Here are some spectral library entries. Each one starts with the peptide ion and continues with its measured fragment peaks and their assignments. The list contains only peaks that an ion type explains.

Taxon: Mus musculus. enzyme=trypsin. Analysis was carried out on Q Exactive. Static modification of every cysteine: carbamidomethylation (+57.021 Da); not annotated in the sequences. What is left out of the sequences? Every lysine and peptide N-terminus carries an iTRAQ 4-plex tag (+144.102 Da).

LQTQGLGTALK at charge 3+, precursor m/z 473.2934
mz=145.108 relInt=343 ann=intact tag
mz=230.198 relInt=66 ann=a1
mz=258.193 relInt=149 ann=b1
mz=291.214 relInt=999 ann=y1
mz=308.200 relInt=84 ann=y5-H2O++
mz=386.252 relInt=193 ann=b2
mz=404.298 relInt=607 ann=y2
mz=469.289 relInt=193 ann=b3-H2O
mz=475.336 relInt=253 ann=y3
mz=487.299 relInt=109 ann=b3
mz=615.352 relInt=72 ann=b4
mz=633.405 relInt=220 ann=y5
mz=655.352 relInt=68 ann=b5-NH3
mz=672.380 relInt=573 ann=b5
Confidence in the match: high

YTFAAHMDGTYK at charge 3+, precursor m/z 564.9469
mz=104.053 relInt=34 ann=imm. M
mz=110.071 relInt=999 ann=imm. H
mz=120.081 relInt=64 ann=imm. F
mz=136.076 relInt=159 ann=imm. Y
mz=145.108 relInt=146 ann=intact tag
mz=181.109 relInt=30 ann=AH-CO internal
mz=209.104 relInt=38 ann=AH internal
mz=269.107 relInt=53 ann=HM internal
mz=280.178 relInt=30 ann=a1
mz=291.215 relInt=490 ann=y1
mz=308.172 relInt=92 ann=b1
mz=320.160 relInt=28 ann=TFA internal
mz=384.133 relInt=40 ann=HMD internal
mz=409.221 relInt=104 ann=b2
mz=418.214 relInt=121 ann=b6++
mz=454.279 relInt=337 ann=y2
mz=498.241 relInt=94 ann=y7++
mz=528.294 relInt=111 ann=a3
mz=538.279 relInt=50 ann=b3-H2O
mz=541.249 relInt=49 ann=b8++
mz=555.329 relInt=80 ann=y3
mz=556.289 relInt=296 ann=b3
mz=594.338 relInt=77 ann=y4-H2O
mz=599.332 relInt=57 ann=a4
mz=612.348 relInt=409 ann=y4
mz=627.327 relInt=690 ann=b4
mz=670.367 relInt=28 ann=a5
mz=698.364 relInt=545 ann=b5
mz=709.366 relInt=58 ann=y5-H2O
mz=727.376 relInt=339 ann=y5
mz=840.404 relInt=50 ann=y6-H2O
mz=858.416 relInt=294 ann=y6
mz=995.476 relInt=40 ann=y7
Confidence in the match: high